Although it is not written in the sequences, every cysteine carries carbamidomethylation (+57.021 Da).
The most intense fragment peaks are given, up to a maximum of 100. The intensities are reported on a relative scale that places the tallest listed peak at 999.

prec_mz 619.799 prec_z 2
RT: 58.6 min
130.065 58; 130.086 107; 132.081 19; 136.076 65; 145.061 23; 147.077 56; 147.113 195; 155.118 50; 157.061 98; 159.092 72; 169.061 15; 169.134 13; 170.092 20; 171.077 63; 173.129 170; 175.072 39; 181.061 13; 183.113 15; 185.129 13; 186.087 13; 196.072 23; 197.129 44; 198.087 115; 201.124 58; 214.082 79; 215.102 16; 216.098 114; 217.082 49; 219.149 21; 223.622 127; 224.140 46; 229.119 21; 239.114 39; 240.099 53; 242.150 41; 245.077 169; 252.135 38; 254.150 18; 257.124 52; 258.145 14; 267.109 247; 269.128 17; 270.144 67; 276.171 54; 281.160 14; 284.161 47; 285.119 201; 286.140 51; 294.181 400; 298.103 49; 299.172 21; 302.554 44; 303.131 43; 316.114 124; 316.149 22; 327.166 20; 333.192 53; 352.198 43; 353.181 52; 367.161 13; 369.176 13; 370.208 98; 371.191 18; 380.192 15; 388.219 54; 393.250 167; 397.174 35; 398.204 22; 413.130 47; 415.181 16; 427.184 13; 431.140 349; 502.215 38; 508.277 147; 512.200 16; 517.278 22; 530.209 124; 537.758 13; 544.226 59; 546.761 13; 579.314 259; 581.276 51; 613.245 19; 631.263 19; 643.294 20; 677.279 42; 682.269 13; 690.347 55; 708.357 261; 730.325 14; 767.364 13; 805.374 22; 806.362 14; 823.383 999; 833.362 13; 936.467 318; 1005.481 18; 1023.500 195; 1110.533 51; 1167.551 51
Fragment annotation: [(147.113, "y1"), (294.181, "y2"), (393.250, "y3"), (508.277, "y4"), (579.314, "y5"), (708.357, "y6"), (823.383, "y7"), (936.467, "y8"), (1023.500, "y9"), (1110.533, "y10"), (1167.551, "y11"), (216.098, "b3"), (303.131, "b4"), (130.086, "y1-17"), (276.171, "y2-18"), (690.347, "y6-18"), (805.374, "y7-18"), (806.362, "y7-17"), (1005.481, "y9-18"), (546.761, "y10-18^2+"), (198.087, "b3-18"), (285.119, "b4-18"), (398.204, "b5-18"), (145.061, "GS internal"), (147.077, "SS-28 internal"), (157.061, "SS-18 internal"), (173.129, "SI-28 internal"), (175.072, "SS internal"), (183.113, "SI-18 internal"), (201.124, "SI internal"), (215.102, "DV internal"), (217.082, "DE-28 internal"), (229.119, "ID internal"), (245.077, "DE internal"), (286.140, "ADV internal"), (298.103, "DEA-18 internal"), (316.114, "DEA internal"), (316.149, "SID internal"), (415.181, "EADV internal"), (431.140, "DEAD internal")]
Putative peptide: AGSSIDEADVFK
ID confidence: 0.99
Next best: none in contention
Modifications: none; Chemical formula: C53H83N13O21; Calculated mass: 1237.5826 Da; Backbone bonds with an ion: 11 of 11; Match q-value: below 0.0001; Taxon: Cajanus cajan; Neutral mass: 1237.583 Da; Order not shown by the fragments: none

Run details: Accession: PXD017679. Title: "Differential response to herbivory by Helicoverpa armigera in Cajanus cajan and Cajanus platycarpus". Source organism: Cajanus cajan. Experimental condition: material: leaf. The digest was prepared with trypsin. The data come from Q Exactive HF.